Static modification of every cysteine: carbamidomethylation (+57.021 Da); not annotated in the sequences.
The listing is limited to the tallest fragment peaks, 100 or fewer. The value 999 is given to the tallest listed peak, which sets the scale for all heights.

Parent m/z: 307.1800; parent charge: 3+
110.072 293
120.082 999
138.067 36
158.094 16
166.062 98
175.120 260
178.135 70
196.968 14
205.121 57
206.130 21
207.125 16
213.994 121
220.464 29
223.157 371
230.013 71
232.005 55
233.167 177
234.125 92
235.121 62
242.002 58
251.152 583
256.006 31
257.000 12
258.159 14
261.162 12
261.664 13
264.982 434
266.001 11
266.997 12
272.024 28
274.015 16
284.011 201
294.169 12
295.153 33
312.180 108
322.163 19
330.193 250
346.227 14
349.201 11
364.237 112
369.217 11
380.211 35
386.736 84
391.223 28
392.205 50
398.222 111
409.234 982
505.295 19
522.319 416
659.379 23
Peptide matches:
1. FLHLPHR, probability 0.90
Molecular formula: C44H66N14O8 | Theoretical neutral mass: 918.5188 Da | Explained intensity: 78% | Bonds covered: 6 of 6 | Source protein: Kelch repeat and BTB domain-containing protein 4 (KBTBD4, Q9NVX7) | Position in protein: 199-205 | Order not fixed by the main ion series: none
Matched peaks: 110.07 is imm H; 120.08 is imm F; 158.09 is y1-NH3; 175.12 is y1; 205.12 is y3++; 207.13 is int PH-CO; 220.46 is y5+++; 223.16 is int LH-CO; 233.17 is a2; 235.12 is int PH; 251.15 is int LH; 258.16 is y6+++; 261.16 is b2; 261.66 is y4++; 294.17 is y2-H2O; 295.15 is y2-NH3; 312.18 is y2; 330.19 is y5++; 364.24 is int LHL; 380.21 is b3-H2O; 386.74 is y6++; 391.22 is y3-H2O; 392.21 is y3-NH3; 398.22 is b3; 409.23 is y3; 505.30 is y4-NH3; 522.32 is y4; 659.38 is y5

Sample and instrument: Sample from Homo sapiens. MS/MS fragmentation: HCD.